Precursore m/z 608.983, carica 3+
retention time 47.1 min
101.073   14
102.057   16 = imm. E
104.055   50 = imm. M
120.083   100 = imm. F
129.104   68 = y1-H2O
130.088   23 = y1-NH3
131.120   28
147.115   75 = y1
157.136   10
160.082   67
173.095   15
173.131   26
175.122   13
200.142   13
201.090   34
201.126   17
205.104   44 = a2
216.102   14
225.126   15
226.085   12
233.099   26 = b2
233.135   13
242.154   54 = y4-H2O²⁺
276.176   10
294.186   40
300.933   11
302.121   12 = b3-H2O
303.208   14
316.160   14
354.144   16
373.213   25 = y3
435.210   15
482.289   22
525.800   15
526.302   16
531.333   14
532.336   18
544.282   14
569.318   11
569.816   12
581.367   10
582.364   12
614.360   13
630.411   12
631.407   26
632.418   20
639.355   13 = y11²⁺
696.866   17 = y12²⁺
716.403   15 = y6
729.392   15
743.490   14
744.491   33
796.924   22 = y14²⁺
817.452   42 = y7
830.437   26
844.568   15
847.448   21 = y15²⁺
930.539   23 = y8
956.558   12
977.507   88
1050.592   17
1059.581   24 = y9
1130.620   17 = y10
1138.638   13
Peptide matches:
#1 MTSLDFAEITTNKPEK - almost certain
Mods: none
Elemental formula: C79H129N19O28S
Cleavages seen: 11 of 15
Protein: Large ribosomal subunit protein uL2 (rplB, A0A1D2JV97)
Protein's organism: Brochothrix thermosphacta
Cleavage: one end was not made by the enzyme

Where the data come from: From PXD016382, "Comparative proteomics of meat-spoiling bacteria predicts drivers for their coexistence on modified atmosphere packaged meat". Conditions of this sample: material: bacterial cells; medium: meat simulation medium; time: exponential growth phase. The peptides result from digestion with trypsin. Run on Q Exactive HF-X, fragmented with HCD.